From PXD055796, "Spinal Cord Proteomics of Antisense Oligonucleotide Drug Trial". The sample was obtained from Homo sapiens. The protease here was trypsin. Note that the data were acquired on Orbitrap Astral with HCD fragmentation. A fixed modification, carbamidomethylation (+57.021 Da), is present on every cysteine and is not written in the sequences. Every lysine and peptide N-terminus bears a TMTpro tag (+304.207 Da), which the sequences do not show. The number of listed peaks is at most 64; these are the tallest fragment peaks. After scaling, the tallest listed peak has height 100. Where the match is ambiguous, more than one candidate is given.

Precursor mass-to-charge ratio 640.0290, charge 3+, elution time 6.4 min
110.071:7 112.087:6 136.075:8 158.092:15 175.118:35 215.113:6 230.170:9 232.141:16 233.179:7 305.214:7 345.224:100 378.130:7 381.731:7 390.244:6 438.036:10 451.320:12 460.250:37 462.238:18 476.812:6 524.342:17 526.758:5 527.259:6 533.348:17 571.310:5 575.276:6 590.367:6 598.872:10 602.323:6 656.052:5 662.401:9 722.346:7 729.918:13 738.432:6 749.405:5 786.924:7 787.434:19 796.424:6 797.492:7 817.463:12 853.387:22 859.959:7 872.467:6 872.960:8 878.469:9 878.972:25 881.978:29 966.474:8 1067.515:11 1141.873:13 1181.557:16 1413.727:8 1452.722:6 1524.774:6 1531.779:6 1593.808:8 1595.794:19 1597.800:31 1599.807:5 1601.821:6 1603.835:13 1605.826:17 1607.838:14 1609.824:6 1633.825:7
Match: KNTIMFDDIGR (confidence 0.99)
Elemental formula: C72[13C]14H142N18[15N]4O24S | Calculated monoisotopic mass: 1917.0639 Da | Mass error: +0.7 ppm | Matched intensity: 48% | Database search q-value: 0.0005 | Protein: Ubiquitin-like domain-containing CTD phosphatase 1 (UBLCP1, Q8WVY7) | Residues: 246-256 | Species: Homo sapiens
Explained peaks:
110.071 7 ?
112.087 6 immonium R-NH3
136.075 8 ?
158.092 15 y1-NH3
175.118 35 y1
215.113 6 y2-NH3
230.170 9 ?
232.141 16 y2
233.179 7 ?
305.214 7 tag ion
345.224 100 y3
378.130 7 int. FDD
381.731 7 ?
390.244 6 ?
438.036 10 ?
451.320 12 ?
460.250 37 y4
462.238 18 ?
476.812 6 b3++
524.342 17 b4-H2O++
526.758 5 ?
527.259 6 ?
533.348 17 b4++
571.310 5 ?
575.276 6 y5
590.367 6 ?
598.872 10 b5++
602.323 6 ?
656.052 5 ?
662.401 9 ?
722.346 7 y6
729.918 13 b7++
738.432 6 ?
749.405 5 ?
786.924 7 ?
787.434 19 b8++
796.424 6 ?
797.492 7 ?
817.463 12 ?
853.387 22 y7
859.959 7 ?
872.467 6 ?
872.960 8 ?
878.469 9 ?
878.972 25 ?
881.978 29 ?
966.474 8 y8
1067.515 11 y9
1141.873 13 ?
1181.557 16 y10
1413.727 8 ?
1452.722 6 ?
1524.774 6 ?
1531.779 6 ?
1593.808 8 ?
1595.794 19 ?
1597.800 31 ?
1599.807 5 ?
1601.821 6 ?
1603.835 13 ?
1605.826 17 ?
1607.838 14 ?
1609.824 6 ?
1633.825 7 ?